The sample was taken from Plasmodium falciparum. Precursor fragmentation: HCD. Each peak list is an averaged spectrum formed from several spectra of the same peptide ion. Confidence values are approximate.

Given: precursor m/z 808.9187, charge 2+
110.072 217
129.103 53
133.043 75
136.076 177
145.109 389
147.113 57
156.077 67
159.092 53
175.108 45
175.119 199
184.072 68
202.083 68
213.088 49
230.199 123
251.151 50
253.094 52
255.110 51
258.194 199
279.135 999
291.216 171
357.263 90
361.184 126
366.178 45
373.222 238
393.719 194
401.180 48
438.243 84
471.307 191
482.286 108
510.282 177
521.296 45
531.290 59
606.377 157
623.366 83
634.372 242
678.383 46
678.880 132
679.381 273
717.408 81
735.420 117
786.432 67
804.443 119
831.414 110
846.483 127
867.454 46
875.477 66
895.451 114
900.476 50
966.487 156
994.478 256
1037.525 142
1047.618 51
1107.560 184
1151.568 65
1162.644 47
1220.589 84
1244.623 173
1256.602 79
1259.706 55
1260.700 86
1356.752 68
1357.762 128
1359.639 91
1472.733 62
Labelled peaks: {"175.12": "y1 +R", "531.29": "y4 +INE", "831.41": "y6 +NW", "994.48": "y7 +Y", "1107.56": "y8 +L", "1244.62": "y9 +H", "1359.64": "y10 +D", "258.19": "b1 +(itraq4)-I", "373.22": "b2 +D", "510.28": "b3 +H", "623.37": "b4 +L", "786.43": "b5 +Y", "393.72": "b5++", "900.48": "b6 +N", "401.18": "y3-NH3", "230.20": "a1", "482.29": "a3", "366.18": "internal DHL", "110.07": "immonium H", "136.08": "immonium Y", "159.09": "immonium W", "145.11": "intact tag"}
Match: (itraq4)-IDHLYNWINER [confident, 99%]
Molecular formula: C71[13C]3H109N20[15N]O20 | Monoisotopic mass: 1615.8229 Da | Bond coverage: 8 of 10